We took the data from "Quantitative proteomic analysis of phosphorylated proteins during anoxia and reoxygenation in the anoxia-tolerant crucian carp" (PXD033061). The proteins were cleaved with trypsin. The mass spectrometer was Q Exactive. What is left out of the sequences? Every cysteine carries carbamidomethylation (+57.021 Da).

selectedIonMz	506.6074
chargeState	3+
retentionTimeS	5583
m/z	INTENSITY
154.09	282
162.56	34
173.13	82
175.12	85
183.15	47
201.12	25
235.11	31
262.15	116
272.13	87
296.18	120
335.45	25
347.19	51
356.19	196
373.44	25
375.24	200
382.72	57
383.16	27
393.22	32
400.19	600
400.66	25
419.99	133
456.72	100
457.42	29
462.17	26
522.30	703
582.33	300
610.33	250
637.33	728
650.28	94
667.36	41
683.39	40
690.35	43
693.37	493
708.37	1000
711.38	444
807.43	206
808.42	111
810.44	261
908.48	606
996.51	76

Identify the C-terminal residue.
Arginine (R).

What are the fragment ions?
175.12 [y1 +R] | 262.15 [y2 +S] | 375.24 [y3 +I] | 522.30 [y4 +F] | 637.33 [y5 +D] | 708.37 [y6 +A] | 807.43 [y7 +V] | 908.48 [y8 +T] | 272.13 [b2 +DR] | 400.19 [b3 +Q] | 610.33 [b5 +PI] | 711.38 [b6 +T] | 356.19 [b6²⁺] | 810.44 [b7 +V] | 996.51 [b9 +AD] | 690.35 [y6-H2O] | 693.37 [b6-H2O] | 347.19 [b6-H2O²⁺] | 582.33 [a5] | 173.13 [internal-TV-CO] | 201.12 [internal-TV]

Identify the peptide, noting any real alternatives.
DRQPITVADFISR - high

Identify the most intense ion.
m/z 708.37 is identified as y6, representing the last 6 residues (ADFISR), charge 1+.

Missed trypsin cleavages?
The peptide has 1, after R2.

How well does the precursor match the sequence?
Calc. m/z 506.6072, error +0.4 ppm.